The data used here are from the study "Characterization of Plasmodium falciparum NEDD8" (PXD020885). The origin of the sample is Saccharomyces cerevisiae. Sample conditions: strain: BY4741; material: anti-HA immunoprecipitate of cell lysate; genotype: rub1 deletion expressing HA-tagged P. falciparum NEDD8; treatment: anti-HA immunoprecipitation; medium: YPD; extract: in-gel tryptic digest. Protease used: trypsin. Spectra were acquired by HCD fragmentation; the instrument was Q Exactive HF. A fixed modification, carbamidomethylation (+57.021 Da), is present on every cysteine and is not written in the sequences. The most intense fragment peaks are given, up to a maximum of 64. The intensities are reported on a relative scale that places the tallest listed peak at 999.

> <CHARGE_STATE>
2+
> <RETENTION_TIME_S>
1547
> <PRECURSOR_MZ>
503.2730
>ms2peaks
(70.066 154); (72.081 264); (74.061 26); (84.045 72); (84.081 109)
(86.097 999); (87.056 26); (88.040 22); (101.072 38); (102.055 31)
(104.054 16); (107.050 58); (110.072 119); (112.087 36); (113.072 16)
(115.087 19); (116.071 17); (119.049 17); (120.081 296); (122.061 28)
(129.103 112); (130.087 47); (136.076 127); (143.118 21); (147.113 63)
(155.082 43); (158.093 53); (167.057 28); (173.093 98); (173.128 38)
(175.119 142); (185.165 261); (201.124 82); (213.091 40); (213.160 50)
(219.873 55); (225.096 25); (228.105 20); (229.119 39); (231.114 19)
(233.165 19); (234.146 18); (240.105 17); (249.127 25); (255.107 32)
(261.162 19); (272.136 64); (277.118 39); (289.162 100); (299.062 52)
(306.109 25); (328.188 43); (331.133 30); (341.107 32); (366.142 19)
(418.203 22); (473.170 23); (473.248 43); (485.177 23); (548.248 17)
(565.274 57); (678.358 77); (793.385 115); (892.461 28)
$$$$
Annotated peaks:
V immonium 72.08
E-H2O immonium 84.05
L/I immonium 86.10
N immonium 87.06
D immonium 88.04
E immonium 102.06
R-NH3 immonium 112.09
F immonium 120.08
y1-NH3 158.09
y1 175.12
a2 185.17
int. DI-CO 201.12
b2 213.16
int. DI 229.12
int. IF-CO 233.17
int. IF 261.16
y2-NH3 272.14
int. FE 277.12
y2 289.16
b3 328.19
y3 418.20
y4-NH3 548.25
y4 565.27
y5 678.36
y6 793.39
y7 892.46
Best candidate: IVDIFENR
ID confidence: secure
Modifications: none
Chemical formula: C45H72N12O14
Theoretical neutral mass: 1004.5291 Da
Mass error: +2.3 ppm
Cleavages seen: 7 of 7
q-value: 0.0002
From protein: Elongation factor 1-gamma 1 (CAM1, P29547)
Taxon: Saccharomyces cerevisiae
Order taken from the database: none